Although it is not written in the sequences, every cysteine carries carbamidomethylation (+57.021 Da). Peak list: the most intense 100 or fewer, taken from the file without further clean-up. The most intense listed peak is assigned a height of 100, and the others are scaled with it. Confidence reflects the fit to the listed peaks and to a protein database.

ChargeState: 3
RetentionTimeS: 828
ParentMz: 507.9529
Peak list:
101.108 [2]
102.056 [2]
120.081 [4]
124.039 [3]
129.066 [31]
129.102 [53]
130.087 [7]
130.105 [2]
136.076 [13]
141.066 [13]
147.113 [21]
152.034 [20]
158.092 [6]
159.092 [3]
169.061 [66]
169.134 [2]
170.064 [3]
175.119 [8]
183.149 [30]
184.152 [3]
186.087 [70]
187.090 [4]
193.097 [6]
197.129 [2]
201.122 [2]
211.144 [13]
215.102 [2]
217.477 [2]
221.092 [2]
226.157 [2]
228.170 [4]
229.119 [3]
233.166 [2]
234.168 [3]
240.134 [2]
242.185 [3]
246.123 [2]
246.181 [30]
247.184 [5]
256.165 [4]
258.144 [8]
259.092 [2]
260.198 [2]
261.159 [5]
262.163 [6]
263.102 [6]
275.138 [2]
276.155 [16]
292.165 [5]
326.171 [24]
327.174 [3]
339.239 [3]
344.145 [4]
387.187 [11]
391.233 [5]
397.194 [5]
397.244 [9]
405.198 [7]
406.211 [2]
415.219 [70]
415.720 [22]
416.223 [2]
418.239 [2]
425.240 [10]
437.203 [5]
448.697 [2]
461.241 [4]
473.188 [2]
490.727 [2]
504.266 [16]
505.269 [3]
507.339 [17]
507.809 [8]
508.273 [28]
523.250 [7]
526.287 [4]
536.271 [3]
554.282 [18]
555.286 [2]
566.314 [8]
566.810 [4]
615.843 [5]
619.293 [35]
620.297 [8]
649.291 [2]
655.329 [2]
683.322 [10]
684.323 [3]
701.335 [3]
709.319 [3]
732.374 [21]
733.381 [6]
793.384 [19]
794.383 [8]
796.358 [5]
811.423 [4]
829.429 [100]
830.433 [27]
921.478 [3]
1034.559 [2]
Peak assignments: 175.119 is y(1), 418.239 is y(3), 793.384 is y(6), 397.194 is y(6)(2+), 921.478 is y(7), 461.241 is y(7)(2+), 1034.559 is y(8), 566.314 is y(9)(2+), 615.843 is y(10)(2+), 292.165 is b(2), 391.233 is b(3), 158.092 is y(1)-NH3, 275.138 is b(2)-NH3, 101.108 is imm K, 136.076 is imm Y, 566.810 is y(9)(2+) iso1, 794.383 is y(6) iso1
Interpretation: YKVPLKPYDKDR
Est. probability: 90%
Modifications: none
Calculated mass: 1520.8351 Da
Mass error: +1.2 ppm
Intensity explained: 9%
Bond coverage: 7 of 11
Protein: Ribosomal protein S4 (H312_00789, A0A059F428)
Protein positions: 10-21
Taxon: Anncaliia algerae
Precursor neutral mass: 1520.837 Da
Order not fixed by the main ion series: Y1-K2, P7-D9, K10-D11

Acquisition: Organism: Anncaliia algerae. The sample: material: purified polar tubes from germinated spores; extract: 2.5% SDS extract. Digestion of the proteins employed trypsin. The instrument was Q Exactive HF, and the fragmentation method was HCD.